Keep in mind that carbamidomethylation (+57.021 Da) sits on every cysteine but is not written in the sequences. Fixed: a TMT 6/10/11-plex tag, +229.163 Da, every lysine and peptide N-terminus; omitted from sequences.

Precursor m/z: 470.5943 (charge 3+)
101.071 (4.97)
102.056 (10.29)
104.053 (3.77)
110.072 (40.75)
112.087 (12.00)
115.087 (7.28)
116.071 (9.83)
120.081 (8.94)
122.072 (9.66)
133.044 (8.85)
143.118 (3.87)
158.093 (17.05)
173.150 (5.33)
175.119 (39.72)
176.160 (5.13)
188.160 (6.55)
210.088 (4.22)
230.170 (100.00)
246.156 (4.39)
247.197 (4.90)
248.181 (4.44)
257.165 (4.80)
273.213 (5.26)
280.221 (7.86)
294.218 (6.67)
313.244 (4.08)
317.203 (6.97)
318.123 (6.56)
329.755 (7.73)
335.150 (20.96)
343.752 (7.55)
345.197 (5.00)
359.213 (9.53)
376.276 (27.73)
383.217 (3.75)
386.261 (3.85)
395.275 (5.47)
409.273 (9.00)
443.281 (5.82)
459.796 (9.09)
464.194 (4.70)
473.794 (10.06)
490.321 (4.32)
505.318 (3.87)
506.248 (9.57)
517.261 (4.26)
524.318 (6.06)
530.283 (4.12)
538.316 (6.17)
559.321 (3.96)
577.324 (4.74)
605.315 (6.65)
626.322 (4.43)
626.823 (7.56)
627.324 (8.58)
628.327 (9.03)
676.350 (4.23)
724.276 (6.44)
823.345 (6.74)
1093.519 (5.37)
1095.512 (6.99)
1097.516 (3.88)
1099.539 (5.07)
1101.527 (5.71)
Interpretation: KVMEECR, probability 99%
Precursor error: +2.7 ppm | Protein match: Vesicle-associated membrane protein-associated protein B (Vapb, Q9QY76) | Residues: 168-174 | Species: Mus musculus | Residues whose order the peaks leave open: none
Peak annotations: 102.056 E immonium, 104.053 M immonium, 112.087 R-NH3 immonium, 133.044 C(cam) immonium, 158.093 y1-NH3, 175.119 y1, 230.170 intact tag, 294.218 b1 2+, 318.123 y2-NH3, 335.150 y2, 343.752 b2 2+, 409.273 b3 2+, 464.194 y3, 473.794 b4 2+, 538.316 b5 2+, 724.276 y5, 823.345 y6

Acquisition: organism=Mus musculus. Sample conditions: material: skeletal muscle. The enzyme used for digestion was trypsin. Spectra were acquired on Q Exactive HF.